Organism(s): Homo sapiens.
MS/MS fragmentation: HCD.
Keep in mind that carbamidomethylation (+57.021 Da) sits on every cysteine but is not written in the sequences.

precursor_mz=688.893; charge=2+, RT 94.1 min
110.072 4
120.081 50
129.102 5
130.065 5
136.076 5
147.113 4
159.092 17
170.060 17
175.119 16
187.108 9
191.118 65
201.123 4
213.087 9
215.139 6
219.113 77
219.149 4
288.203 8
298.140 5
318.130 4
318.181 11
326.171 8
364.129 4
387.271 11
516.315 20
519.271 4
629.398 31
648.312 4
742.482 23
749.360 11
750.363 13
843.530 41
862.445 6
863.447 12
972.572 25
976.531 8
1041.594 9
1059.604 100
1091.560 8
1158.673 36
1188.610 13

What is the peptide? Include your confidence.
AFVSETLIEVLR (very high)

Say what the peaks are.
120.081 (imm. F), 175.119 (y1), 187.108 (int(VS)), 191.118 (a2), 215.139 (int(TL)), 219.113 (b2), 288.203 (y2), 318.130 (int(SET)), 318.181 (b3), 387.271 (y3), 516.315 (y4), 629.398 (y5), 742.482 (y6), 843.530 (y7), 972.572 (y8), 1041.594 (y9-H2O), 1059.604 (y9), 1158.673 (y10)

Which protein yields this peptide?
Low-density lipoprotein receptor-related protein 2 (LRP2, P98164), residues 2164 to 2175.